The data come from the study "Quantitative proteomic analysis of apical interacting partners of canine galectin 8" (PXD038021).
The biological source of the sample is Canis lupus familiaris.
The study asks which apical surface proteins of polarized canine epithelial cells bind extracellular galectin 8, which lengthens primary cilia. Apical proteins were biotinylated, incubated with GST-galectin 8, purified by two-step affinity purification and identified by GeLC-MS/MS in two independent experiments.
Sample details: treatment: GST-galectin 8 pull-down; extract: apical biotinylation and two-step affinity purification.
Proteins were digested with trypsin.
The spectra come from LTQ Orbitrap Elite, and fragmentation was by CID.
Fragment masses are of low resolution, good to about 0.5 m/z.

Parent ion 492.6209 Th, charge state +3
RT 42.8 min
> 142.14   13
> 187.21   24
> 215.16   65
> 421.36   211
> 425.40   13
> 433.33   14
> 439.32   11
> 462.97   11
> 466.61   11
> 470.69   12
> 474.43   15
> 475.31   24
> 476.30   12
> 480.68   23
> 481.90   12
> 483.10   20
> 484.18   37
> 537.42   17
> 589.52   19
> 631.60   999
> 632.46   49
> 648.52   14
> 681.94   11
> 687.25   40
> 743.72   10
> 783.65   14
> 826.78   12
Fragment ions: 631.60 y12(2+), 421.36 y12(3+), 215.16 b2
Candidate peptides:
1. ITPGKIDTLGIYGK, probable, 90%
Modified residues: none | Molecular formula: C68H114N16O20 | Monoisotopic mass: 1474.8395 Da | Error: +0.9 ppm | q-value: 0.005 | Observed mass: 1474.841 Da | Residues whose order the peaks leave open: I1-T2, P3-K14